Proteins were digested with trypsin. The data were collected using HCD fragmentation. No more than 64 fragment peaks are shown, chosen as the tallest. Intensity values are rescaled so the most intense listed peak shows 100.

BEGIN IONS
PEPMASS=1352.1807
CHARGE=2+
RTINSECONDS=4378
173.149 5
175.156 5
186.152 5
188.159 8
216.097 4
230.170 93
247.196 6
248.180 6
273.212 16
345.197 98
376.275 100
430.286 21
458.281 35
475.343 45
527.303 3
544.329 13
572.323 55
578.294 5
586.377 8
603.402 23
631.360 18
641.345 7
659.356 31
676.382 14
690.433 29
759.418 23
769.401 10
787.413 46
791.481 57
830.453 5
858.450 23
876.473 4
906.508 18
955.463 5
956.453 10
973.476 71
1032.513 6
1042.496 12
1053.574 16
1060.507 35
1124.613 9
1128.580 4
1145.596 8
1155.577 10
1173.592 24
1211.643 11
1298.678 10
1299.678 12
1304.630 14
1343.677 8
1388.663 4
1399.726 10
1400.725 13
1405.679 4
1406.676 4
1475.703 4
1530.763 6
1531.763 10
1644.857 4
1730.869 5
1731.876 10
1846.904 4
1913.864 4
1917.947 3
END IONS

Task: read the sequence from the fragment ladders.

Converting the precursor at m/z 1352.1807 (2+) to neutral mass gives 2702.347 Da.

Series: y; read from: C-terminus; start: water plus a proton (19.018):
y1 376.275: +357.257 = K(+229.16)
y2 475.343: +99.068 = V
y3 603.402: +128.059 = Q
y4 690.433: +87.031 = S
y5 791.481: +101.048 = T
y6 906.508: +115.027 = D
y7 1053.574: +147.066 = F
y8 1124.613: +71.039 = A
y9 1211.643: +87.030 = S
y10 1298.678: +87.035 = S
y11 1399.726: +101.048 = T
y12 1530.763: +131.037 = M
y14 1730.869: +200.106 = a gap (could be L/I + S, or T + V, in either order)
The whole peptide (MH+) lies 972.49 above the last y ion, matching a gap, not read here

The b ions, taken from the N-terminus, build up from a proton (1.007):
b1 345.197: +344.190 = D with the terminal +229.16
b2 458.281: +113.084 = L/I
b3 572.323: +114.042 = N
b4 659.356: +87.033 = S
b5 787.413: +128.057 = Q
b6 858.450: +71.037 = A
b7 973.476: +115.026 = D
b8 1060.507: +87.031 = S
b9 1173.592: +113.085 = L/I
b10 1304.630: +131.038 = M
b11 1405.679: +101.049 = T

Assigned peptide [+229.1629]-DLNSQADSLMTSSAFDTSQVK[+229.1629], theoretical mass 2702.347 Da. The mass differences alone cannot distinguish L from I.

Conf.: 0.99
Marked peaks: 216.10: int SQ, 230.17: whole tag, 345.20: b1, 376.28: y1, 430.29: a2, 458.28: b2, 475.34: y2, 544.33: a3, 572.32: b3, 586.38: y3-NH3, 603.40: y3, 631.36: a4, 641.35: b4-H2O, 659.36: b4, 690.43: y4, 759.42: a5, 769.40: b5-H2O, 787.41: b5, 791.48: y5, 830.45: a6, 858.45: b6, 906.51: y6, 955.46: b7-H2O, 956.45: b7-NH3, 973.48: b7, 1032.51: a8, 1042.50: b8-H2O, 1053.57: y7, 1060.51: b8, 1124.61: y8, 1145.60: a9, 1155.58: b9-H2O, 1173.59: b9, 1211.64: y9, 1298.68: y10, 1299.68: y10 13C, 1304.63: b10, 1388.66: b11-NH3, 1399.73: y11, 1400.73: y11 13C, 1405.68: b11, 1406.68: b11 13C, 1530.76: y12, 1531.76: y12 13C, 1730.87: y14, 1731.88: y14 13C